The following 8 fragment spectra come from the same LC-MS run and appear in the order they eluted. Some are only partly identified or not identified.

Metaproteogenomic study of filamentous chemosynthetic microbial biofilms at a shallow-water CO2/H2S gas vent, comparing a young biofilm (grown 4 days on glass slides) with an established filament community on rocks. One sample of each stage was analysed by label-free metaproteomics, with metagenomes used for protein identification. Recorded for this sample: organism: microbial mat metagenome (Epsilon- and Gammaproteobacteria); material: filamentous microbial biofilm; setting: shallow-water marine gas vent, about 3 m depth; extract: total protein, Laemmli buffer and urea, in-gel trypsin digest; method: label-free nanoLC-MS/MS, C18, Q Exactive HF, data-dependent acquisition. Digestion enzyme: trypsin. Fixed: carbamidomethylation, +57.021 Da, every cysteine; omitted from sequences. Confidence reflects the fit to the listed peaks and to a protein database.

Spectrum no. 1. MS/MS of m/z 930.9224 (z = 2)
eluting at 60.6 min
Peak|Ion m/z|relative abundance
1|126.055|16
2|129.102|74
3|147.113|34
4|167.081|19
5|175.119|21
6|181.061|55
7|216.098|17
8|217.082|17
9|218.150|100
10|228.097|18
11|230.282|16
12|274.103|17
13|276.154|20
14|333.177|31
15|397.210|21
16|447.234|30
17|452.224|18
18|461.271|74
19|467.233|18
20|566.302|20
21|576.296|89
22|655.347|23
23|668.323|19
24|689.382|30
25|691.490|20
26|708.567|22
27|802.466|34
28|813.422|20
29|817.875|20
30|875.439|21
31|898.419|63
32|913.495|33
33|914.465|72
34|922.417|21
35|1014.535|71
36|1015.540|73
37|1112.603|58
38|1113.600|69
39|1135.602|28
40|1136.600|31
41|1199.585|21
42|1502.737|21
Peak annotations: y1 = 147.113 | y2 = 218.150 | y3 = 333.177 | y4 = 461.271 | y5 = 576.296 | y6 = 689.382 | y7 = 802.466 | y10 = 1199.585 | b3 = 274.103 | y1-18 = 129.102 | y10-64 = 1135.602 | precursor-64^2 = 898.419 | int(GTG) = 216.098 | y10-64+i = 1136.600
Candidates: {"DGTGDNTSYM[Oxidation]IIDKDAK picked at isotope +1": "99%"}
Molecular formula: C76H122N20O32S
Calculated mass: 1858.8255 Da
Precursor neutral mass: 1859.830 Da (M+1 peak)
Order taken from the database: D1-T3, G4-T7, S8-M10

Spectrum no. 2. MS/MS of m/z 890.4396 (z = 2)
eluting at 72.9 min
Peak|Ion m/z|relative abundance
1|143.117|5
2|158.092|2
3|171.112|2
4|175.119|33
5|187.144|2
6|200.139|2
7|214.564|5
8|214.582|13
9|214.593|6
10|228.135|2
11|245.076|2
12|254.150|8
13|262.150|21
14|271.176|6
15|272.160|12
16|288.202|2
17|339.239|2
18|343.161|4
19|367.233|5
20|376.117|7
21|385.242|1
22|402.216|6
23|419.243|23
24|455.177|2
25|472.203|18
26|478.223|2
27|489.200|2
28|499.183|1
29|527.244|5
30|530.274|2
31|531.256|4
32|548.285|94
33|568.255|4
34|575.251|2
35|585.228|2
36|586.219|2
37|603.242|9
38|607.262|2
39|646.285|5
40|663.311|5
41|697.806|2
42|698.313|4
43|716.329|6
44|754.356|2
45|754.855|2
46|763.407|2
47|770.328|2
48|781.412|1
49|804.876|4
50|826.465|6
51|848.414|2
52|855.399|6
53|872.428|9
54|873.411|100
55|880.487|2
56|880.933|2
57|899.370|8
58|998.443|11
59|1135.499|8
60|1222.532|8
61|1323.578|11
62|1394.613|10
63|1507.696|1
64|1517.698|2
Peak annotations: y1 = 175.119 | y4 = 478.223 | y5 = 607.262 | y6 = 770.328 | y7 = 899.370 | y8 = 998.443 | y9 = 1135.499 | y9^2 = 568.255 | y10 = 1222.532 | y11 = 1323.578 | y12 = 1394.613 | y12^2 = 697.806 | y13 = 1507.696 | y13^2 = 754.356 | y14^2 = 804.876 | b2 = 171.112 | b3 = 272.160 | b4 = 385.242 | b8 = 781.412 | b9 = 880.487 | y1-17 = 158.092 | b3-18 = 254.150 | b4-18 = 367.233 | b8-18 = 763.407 | a2 = 143.117 | precursor-18^2 = 880.933 | y12^2+i = 698.313 | y13^2+i = 754.855
Candidates: {"GITIATSHVEYESDTR picked at isotope +1": "90%"}
Molecular formula: C75H119N21O29
Calculated mass: 1777.8483 Da
Precursor neutral mass: 1778.865 Da (M+1 peak)
Order taken from the database: G1-I2, S13-T15

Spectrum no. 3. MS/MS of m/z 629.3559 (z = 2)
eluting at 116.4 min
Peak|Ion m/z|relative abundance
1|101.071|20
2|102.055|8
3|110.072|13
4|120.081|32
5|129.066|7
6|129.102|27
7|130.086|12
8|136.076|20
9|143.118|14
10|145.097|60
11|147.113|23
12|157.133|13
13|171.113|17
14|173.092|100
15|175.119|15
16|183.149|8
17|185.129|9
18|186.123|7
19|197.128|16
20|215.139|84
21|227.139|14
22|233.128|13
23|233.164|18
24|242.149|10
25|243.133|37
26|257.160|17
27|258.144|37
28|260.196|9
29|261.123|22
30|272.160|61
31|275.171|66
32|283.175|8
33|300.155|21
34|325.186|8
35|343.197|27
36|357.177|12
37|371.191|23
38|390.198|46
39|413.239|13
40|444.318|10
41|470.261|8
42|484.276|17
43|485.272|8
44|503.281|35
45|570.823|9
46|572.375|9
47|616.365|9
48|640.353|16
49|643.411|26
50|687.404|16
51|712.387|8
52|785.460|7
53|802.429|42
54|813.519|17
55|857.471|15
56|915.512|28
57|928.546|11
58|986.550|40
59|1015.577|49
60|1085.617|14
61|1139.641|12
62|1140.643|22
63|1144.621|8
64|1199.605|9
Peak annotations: y1 = 147.113 | y2 = 275.171 | y3 = 390.198 | y4 = 503.281 | y5 = 616.365 | y6 = 687.404 | y7 = 802.429 | y8 = 915.512 | y9 = 986.550 | y10 = 1085.617 | b2 = 173.092 | b3 = 272.160 | b4 = 343.197 | y1-18 = 129.102 | y1-17 = 130.086 | y2-18 = 257.160 | y2-17 = 258.144 | y4-18 = 485.272 | b4-18 = 325.186 | a2 = 145.097 | int(AV-28) = 143.118 | int(AI-28) = 157.133 | int(AV) = 171.113 | int(AI) = 185.129 | int(AVA) = 242.149 | int(AID) = 300.155 | int(LN[Deamidated]Q) = 357.177 | int(AIDA) = 371.191 | int(IDAI) = 413.239 | int(ILN[Deamidated]Q) = 470.261 | immonium Q = 101.071
Candidates: {"TAVAIDAILN[Deamidated]QK": "65%", "TAVAIDAIIN[Deamidated]QK": "30%"}
Leucine and isoleucine cannot be told apart here.
Precursor neutral mass: 1256.697 Da

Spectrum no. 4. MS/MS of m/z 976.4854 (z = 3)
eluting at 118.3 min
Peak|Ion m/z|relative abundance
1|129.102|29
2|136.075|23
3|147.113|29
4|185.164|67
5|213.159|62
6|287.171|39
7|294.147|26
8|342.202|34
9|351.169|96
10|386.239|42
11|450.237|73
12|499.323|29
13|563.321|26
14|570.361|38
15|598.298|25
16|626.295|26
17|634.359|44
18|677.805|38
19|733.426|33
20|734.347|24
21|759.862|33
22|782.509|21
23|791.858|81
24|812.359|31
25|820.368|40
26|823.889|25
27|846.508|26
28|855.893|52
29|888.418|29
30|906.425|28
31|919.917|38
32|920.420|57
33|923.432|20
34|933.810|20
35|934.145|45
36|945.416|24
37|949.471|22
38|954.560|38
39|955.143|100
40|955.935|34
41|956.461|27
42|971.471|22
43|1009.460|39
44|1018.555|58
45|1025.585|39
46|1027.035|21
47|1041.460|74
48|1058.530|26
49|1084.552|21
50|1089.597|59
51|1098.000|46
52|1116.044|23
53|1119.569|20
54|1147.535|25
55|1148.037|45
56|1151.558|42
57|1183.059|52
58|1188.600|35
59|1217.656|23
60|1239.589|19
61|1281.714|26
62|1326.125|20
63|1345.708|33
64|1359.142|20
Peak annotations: y1 = 147.113 | y2 = 294.147 | y3 = 351.169 | y5 = 563.321 | y6 = 634.359 | y7 = 733.426 | y8 = 846.508 | y10 = 1018.555 | y11 = 1089.597 | y12 = 1217.656 | b2 = 213.159 | b3 = 342.202 | b8 = 923.432 | y1-18 = 129.102 | y3-64 = 287.171 | y5-64 = 499.323 | y6-64 = 570.361 | y8-64 = 782.509 | y10-64 = 954.560 | a2 = 185.164
Candidates: {"IVEMHANQRN[Deamidated]ELDSAQAGDIVAVLGM[Oxidation]K picked at isotope +1": "65%", "IVEMHAN[Deamidated]QRNELDSAQAGDIVAVLGM[Oxidation]K picked at isotope +1": "15%", "IVEMHANQ[Deamidated]RNELDSAQAGDIVAVLGM[Oxidation]K picked at isotope +1": "5%"}
Precursor neutral mass: 2926.434 Da (M+1 peak)

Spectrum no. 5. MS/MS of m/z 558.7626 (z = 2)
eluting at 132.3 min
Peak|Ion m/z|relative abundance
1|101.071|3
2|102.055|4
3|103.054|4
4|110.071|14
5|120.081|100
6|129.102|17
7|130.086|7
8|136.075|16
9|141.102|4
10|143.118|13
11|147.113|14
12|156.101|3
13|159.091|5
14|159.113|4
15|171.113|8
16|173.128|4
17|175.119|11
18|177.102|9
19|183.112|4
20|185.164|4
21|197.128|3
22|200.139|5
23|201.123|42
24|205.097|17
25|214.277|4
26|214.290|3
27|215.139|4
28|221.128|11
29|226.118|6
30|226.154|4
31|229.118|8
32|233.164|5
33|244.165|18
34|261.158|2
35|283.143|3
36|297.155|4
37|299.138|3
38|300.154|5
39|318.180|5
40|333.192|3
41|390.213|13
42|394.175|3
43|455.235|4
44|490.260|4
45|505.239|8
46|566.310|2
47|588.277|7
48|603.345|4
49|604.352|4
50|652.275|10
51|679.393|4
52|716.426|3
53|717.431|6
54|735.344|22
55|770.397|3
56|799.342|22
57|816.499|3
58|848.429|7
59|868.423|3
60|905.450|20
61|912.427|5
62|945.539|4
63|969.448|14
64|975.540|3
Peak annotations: y1 = 175.119 | y4 = 505.239 | y5 = 652.275 | y6 = 799.342 | y7 = 912.427 | y8 = 969.448 | b2 = 205.097 | b3 = 318.180 | y5-64 = 588.277 | y6-64 = 735.344 | y7-64 = 848.429 | y8-64 = 905.450 | a2 = 177.102 | immonium F = 120.081
Candidates: {"FGLFM[Oxidation]Q[Deamidated]NSR": "60%", "FGLFM[Oxidation]QN[Deamidated]SR": "35%"}
Localization is not certain.
Precursor neutral mass: 1115.511 Da

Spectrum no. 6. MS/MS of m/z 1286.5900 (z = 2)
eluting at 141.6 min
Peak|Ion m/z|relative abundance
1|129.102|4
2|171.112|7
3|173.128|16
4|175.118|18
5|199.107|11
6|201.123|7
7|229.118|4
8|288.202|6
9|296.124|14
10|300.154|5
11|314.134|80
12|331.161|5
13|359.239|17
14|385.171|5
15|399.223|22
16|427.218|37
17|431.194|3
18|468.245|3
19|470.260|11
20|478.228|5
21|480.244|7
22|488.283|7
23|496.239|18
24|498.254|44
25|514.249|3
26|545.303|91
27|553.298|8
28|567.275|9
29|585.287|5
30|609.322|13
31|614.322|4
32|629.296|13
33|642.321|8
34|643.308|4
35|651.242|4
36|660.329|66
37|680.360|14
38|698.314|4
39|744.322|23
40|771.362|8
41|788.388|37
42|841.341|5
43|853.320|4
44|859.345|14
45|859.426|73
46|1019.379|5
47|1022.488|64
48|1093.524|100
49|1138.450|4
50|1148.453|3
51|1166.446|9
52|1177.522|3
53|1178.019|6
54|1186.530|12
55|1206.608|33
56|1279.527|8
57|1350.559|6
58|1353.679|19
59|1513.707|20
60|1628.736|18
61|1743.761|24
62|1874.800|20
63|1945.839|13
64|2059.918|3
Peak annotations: y1 = 175.118 | y2 = 288.202 | y3 = 359.239 | y4 = 488.283 | y5 = 545.303 | y6 = 660.329 | y7 = 788.388 | y8 = 859.426 | y9 = 1022.488 | y10 = 1093.524 | y21^2 = 1186.530 | b2 = 201.123 | y6-18 = 642.321 | y6-17 = 643.308 | y7-17 = 771.362 | y21-18^2 = 1177.522 | y21-17^2 = 1178.019 | a2 = 173.128 | int(VA) = 171.112 | int(DL) = 229.118 | int(DLA) = 300.154 | int(VDLA) = 399.223
Candidates: {"SIPVDLAM[Oxidation]DDCFVAYAQN[Deamidated]GEALR": "99%"}
Molecular formula: C110H170N28O39S2
Calculated mass: 2571.1621 Da
Precursor error: +1.3 ppm
Precursor neutral mass: 2571.165 Da
Order taken from the database: S1-I2, P3-V13

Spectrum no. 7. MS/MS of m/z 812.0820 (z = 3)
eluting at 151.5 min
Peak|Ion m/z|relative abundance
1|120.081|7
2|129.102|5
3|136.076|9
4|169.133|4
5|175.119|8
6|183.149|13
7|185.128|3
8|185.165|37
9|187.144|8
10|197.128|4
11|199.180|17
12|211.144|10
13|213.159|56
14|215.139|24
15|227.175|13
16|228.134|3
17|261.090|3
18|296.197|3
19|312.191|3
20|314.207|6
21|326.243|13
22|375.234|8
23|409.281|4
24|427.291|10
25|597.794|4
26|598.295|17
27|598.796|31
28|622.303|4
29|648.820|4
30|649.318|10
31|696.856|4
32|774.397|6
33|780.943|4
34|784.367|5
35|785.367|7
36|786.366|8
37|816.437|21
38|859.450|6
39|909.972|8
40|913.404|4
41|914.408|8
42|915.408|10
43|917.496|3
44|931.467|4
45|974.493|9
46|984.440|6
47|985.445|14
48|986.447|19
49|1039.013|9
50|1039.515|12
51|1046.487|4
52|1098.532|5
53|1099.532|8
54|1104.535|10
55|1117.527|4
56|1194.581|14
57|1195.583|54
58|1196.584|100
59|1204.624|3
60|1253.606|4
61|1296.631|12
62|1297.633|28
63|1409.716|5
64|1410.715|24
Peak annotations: none
Candidates: none found
Precursor neutral mass: 2433.224 Da

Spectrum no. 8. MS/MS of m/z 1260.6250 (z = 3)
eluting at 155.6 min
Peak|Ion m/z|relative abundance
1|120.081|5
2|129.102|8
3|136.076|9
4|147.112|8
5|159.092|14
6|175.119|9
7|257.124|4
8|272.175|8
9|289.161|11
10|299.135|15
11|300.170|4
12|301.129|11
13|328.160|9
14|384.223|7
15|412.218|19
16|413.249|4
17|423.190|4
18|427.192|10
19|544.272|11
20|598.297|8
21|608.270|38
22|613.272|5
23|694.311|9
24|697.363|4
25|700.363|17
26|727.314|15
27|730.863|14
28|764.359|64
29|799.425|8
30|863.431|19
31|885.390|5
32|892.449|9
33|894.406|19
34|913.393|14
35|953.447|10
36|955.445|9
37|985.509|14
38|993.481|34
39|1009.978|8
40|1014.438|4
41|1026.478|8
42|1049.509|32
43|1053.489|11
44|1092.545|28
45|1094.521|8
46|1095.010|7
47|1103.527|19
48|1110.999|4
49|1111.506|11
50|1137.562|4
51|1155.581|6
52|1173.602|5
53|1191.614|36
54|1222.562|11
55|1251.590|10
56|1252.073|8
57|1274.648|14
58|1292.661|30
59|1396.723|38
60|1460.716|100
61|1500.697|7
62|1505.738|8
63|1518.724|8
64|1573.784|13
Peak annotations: y1 = 147.112 | y3 = 423.190 | y5 = 608.270 | y7 = 764.359 | y8 = 863.431 | y9 = 1049.509 | y13 = 1460.716 | y13^2 = 730.863 | b2 = 300.170 | b8 = 894.406 | b9 = 993.481 | b10 = 1092.545 | b11 = 1191.614 | b12 = 1292.661 | b18^2 = 1009.978 | y1-18 = 129.102 | y5-64 = 544.272 | y7-64 = 700.363 | y8-64 = 799.425 | y9-64 = 985.509 | y13-64 = 1396.723 | b11-18 = 1173.602 | b12-18 = 1274.648 | a2 = 272.175 | int(PNS) = 299.135 | int(WN) = 301.129 | int(VTPN) = 412.218 | int(PNSQ) = 427.192 | int(PSNIW) = 598.297 | int(PNSQW) = 613.272 | int(PSNIWV) = 697.363 | int(PNSQWN) = 727.314 | immonium W = 159.092
Candidates: {"WLGN[Deamidated]GHEVVVVTPNSQWNWIPSNIWVGVGQM[Oxidation]EK picked at isotope +2": "90%"}
Molecular formula: C173H253N45O49S
Calculated mass: 3776.8410 Da
Precursor neutral mass: 3778.853 Da (M+2 peak)
Order taken from the database: W1-L2, G3-V8, P13-N18, W19-I20, P21-I24, G27-V28, G29-Q30, M31-E32